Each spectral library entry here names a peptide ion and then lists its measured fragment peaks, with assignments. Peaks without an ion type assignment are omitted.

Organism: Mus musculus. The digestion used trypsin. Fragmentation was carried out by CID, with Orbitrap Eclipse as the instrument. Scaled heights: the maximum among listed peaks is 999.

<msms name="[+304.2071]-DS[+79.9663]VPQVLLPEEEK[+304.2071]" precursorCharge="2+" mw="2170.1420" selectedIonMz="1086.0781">
<masses>420.2403 451.3190 489.2617 580.3615 588.3301 709.4034 813.4408 912.5090 917.4885 935.4985 1010.4852 1025.5931 1048.5833 1123.5703 1138.6772 1161.6667 1236.6543 1260.7371 1485.8459 1584.9142 1653.9358 1751.9102</masses>
<heights>85 90 118 43 395 47 40 95 62 999 85 130 280 141 370 214 363 69 669 72 68 58</heights>
<ann>"b1" "y1" "b2-H3PO4" "y2" "b3-H3PO4" "y3" "b5-H3PO4" "b6-H3PO4" "y5-H2O" "y5" "b6" "b7-H3PO4" "y6" "b7" "b8-H3PO4" "y7" "b8" "y8" "y10" "y11" "y12-H3PO4" "y12"</ann>
</msms>
Probability: 0.99

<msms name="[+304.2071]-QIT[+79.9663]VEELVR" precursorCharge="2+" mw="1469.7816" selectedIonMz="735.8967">
<masses>387.2707 433.2722 516.3134 546.3566 629.3931 645.3554 726.8929 728.4614 744.4242 827.4605 857.5037 940.5447 955.4808 986.5461 1084.5232 1099.6299 1198.6971 1296.6732</masses>
<heights>375 526 724 304 999 281 207 236 695 417 550 513 228 548 218 264 454 183</heights>
<ann>"y3" "b1" "y4" "b2" "b3-H3PO4" "y5" "precursor-H2O^2+" "b4-H3PO4" "y6" "y7-H3PO4" "b5-H3PO4" "y8-H3PO4" "b5" "b6-H3PO4" "b6" "b7-H3PO4" "b8-H3PO4" "b8"</ann>
</msms>
Probability: 0.99